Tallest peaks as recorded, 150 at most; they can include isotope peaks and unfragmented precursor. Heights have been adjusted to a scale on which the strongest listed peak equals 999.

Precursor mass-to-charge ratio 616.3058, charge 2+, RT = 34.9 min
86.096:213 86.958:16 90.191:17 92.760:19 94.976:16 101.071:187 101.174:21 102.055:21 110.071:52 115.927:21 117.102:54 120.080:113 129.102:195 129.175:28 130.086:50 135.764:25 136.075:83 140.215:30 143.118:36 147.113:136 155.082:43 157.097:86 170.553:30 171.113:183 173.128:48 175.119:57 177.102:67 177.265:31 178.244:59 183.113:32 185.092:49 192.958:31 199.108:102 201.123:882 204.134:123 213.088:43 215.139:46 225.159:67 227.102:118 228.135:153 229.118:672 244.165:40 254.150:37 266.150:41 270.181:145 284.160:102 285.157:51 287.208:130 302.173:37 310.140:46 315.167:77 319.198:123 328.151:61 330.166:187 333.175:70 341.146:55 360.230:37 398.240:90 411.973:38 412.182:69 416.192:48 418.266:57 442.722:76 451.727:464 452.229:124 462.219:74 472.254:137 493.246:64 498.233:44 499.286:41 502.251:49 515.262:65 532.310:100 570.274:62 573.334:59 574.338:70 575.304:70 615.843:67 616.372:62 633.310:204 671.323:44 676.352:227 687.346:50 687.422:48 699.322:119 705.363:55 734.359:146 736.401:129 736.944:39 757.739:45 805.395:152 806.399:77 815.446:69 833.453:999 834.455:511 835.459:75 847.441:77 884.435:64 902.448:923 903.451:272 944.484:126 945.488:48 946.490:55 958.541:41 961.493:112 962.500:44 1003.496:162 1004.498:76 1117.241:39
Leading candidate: DLTPETLEEGK (near certain)
Precursor mass error: -0.7 ppm | Share of listed intensity explained: 49% | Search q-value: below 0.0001 | Measured neutral mass: 1230.597 Da | Stretches of unproven order: D1-L2
Fragment annotation: 86.096 -> imm L/I; 102.055 -> imm E; 129.102 -> y1-H2O; 130.086 -> y1-NH3; 147.113 -> y1; 199.108 -> internal-TP; 201.123 -> a2; 204.134 -> y2; 215.139 -> internal-LT; 227.102 -> internal-PE; 229.118 -> b2; 302.173 -> a3; 310.140 -> internal-TPE-H2O; 315.167 -> y3-H2O; 328.151 -> internal-TPE; 330.166 -> b3; 333.175 -> y3; 442.722 -> y8-H2O++; 451.727 -> y8++; 452.229 -> y8++ M+1; 462.219 -> y4; 493.246 -> y9-H2O++; 502.251 -> y9++; 570.274 -> internal-PETLE; 575.304 -> y5; 676.352 -> y6; 699.322 -> internal-PETLEE; 805.395 -> y7; 806.399 -> y7 M+1; 884.435 -> y8-H2O; 902.448 -> y8; 903.451 -> y8 M+1; 1003.496 -> y9; 1004.498 -> y9 M+1
Probable second peptide in the scan: LGVQPGFNVTAK, charge 2, m/z 615.84; its peaks: 171.113 -> b2; 270.181 -> b3; 319.198 -> y3; 398.240 -> b4; 418.266 -> y4; 532.310 -> y5; 736.401 -> y7; 833.453 -> y8

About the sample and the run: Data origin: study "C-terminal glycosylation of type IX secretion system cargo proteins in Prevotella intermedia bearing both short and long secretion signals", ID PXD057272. Source species: Prevotella intermedia ATCC 25611 = DSM 20706. Conditions of this sample: strain: ATCC 25611; medium: brain-heart infusion and tryptic soy broth with hemin, vitamin K and cysteine; time: 24 h growth. Digestion: trypsin. Spectrometer: Orbitrap Fusion Lumos.